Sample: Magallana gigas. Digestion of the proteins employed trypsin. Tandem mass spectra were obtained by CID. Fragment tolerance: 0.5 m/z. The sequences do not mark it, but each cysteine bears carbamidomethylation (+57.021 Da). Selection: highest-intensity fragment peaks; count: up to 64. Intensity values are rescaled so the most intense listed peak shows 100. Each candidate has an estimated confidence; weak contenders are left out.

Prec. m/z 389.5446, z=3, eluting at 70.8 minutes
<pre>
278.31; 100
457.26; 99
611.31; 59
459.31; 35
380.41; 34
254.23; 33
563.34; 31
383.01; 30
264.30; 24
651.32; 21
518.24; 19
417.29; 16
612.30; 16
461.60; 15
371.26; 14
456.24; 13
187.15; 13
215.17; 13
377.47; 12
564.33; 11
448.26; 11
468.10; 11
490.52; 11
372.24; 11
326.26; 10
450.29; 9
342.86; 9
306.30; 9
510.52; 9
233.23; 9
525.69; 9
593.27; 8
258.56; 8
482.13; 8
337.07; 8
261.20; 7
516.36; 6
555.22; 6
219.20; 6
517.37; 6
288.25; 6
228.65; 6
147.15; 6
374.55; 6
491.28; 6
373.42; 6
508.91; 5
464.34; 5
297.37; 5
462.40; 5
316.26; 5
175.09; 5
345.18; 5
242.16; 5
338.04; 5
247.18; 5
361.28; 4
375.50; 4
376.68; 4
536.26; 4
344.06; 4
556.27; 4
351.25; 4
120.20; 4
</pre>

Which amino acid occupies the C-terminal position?
K, that is, lysine.

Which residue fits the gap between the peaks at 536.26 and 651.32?
A gap of 115.06 fits aspartate (D), residue mass 115.03.

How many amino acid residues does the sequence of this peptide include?
Length: 9 residues.

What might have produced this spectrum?
RPYVDEFLK
ID confidence: 99%

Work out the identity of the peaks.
[(120.20, "immonium F"), (147.15, "y1"), (254.23, "b2"), (258.56, "b4^2"), (316.26, "b5^2"), (326.26, "y5^2"), (417.29, "b3"), (457.26, "y7^2"), (516.36, "b4"), (536.26, "y4"), (651.32, "y5")]

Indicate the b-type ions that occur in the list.
b2, b3, b4 and b5.

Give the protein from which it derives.
protein-serine/threonine phosphatase (CGI_10010518, K1Q1E7), residues 160 to 168; it is shared, with other genes numbering 1.

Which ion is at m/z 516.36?
The m/z 516.36 peak is b4, meaning the first 4 residues (RPYV), charge 1+.